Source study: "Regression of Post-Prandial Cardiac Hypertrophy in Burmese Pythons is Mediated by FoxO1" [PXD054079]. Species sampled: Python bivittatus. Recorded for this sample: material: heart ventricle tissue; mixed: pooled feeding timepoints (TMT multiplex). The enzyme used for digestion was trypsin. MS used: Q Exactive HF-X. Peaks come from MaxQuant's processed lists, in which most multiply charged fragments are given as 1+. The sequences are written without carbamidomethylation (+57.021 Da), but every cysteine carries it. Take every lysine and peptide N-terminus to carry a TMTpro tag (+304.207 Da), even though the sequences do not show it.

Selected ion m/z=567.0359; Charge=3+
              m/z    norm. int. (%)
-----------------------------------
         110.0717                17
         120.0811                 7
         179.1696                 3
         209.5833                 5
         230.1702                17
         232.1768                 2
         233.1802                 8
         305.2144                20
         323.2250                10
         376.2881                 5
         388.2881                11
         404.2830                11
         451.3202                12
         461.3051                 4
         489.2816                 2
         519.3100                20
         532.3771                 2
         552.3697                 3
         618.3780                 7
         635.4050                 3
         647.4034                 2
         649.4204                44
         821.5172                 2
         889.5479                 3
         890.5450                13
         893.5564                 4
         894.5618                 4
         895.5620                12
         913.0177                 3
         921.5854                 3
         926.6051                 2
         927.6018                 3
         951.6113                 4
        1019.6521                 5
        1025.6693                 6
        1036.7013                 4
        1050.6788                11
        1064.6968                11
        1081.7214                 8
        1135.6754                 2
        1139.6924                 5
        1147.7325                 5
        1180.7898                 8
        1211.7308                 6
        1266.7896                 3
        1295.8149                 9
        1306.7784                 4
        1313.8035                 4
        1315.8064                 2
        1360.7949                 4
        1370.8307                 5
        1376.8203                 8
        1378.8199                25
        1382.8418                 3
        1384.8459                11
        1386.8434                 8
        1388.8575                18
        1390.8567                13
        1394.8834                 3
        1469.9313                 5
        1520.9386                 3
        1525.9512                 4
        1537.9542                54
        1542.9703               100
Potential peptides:
1. VDVKPTK (99%)
Modified residues: only the fixed ones
Molecular formula: C59[13C]21H138N12[15N]6O20
Error: -0.2 ppm
Share of listed intensity explained: 28%
Bond coverage: 6 of 6
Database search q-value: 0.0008
Taxon: Python bivittatus
Cleavage: one end was not made by the enzyme
Order not fixed by the main ion series: none
Assigned peaks: tag ion (305.2144) | a1 (376.2881) | b1 (404.2830) | y1 (451.3202) | b2 (519.3100) | y2 (552.3697) | b3 (618.3780) | int(DVK) (647.4034) | y3 (649.4204) | b4 (1050.6788) | y4-NH3 (1064.6968) | y4 (1081.7214) | b5 (1147.7325) | y5 (1180.7898) | y6 (1295.8149)